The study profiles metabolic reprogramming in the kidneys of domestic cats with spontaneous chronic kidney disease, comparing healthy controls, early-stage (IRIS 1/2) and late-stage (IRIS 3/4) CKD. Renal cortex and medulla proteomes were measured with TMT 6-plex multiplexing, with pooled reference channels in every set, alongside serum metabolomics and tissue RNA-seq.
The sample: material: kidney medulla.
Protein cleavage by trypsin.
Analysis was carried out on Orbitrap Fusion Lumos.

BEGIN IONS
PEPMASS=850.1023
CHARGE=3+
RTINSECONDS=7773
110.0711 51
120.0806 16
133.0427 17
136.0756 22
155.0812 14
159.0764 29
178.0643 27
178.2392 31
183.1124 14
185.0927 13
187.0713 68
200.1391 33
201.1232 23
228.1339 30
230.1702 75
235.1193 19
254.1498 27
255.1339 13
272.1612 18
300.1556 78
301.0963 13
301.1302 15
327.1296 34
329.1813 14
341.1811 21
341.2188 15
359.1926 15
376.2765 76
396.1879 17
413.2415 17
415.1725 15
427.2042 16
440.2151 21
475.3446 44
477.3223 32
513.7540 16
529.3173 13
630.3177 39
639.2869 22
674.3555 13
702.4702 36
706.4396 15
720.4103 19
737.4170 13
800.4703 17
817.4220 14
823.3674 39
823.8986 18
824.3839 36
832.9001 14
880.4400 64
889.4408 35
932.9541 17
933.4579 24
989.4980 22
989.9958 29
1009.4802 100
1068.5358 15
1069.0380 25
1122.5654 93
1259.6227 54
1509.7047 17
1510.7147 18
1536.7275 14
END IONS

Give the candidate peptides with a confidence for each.
* DALLSALSIQNYHLEC[+57.0215]NETK[+229.1629], 0.99

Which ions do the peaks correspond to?
immonium H 110.0711
immonium C(cam) 133.0427
immonium Y 136.0756
a(2) 159.0764
int(LS-H2O) 183.1124
b(2) 187.0713
int(LS) 201.1232
cleaved tag 230.1702
a(3) 272.1612
b(3) 300.1556
int(YH) 301.1302
int(SIQ) 329.1813
int(SALS) 359.1926
y(1) 376.2765
b(4) 413.2415
int(NYH) 415.1725
y(2) 477.3223
y(8)^2+ 630.3177
y(4) 720.4103
y(11)-H2O^2+ 823.8986
y(11)-NH3^2+ 824.3839
y(11)^2+ 832.9001
y(5) 880.4400
y(12)^2+ 889.4408
y(13)^2+ 932.9541
y(13)^2+ isotope 933.4579
y(14)^2+ 989.4980
y(14)^2+ isotope 989.9958
y(6) 1009.4802
y(16)^2+ 1068.5358
y(16)^2+ isotope 1069.0380
y(7) 1122.5654
y(8) 1259.6227
y(10) 1536.7275

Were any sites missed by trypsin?
The peptide contains none.

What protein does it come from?
Spectrin beta chain (SPTBN1, A0ABI7VQT8), residues 949 to 968.

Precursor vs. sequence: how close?
m/z calculated: 850.1020. Resulting error: +0.3 ppm.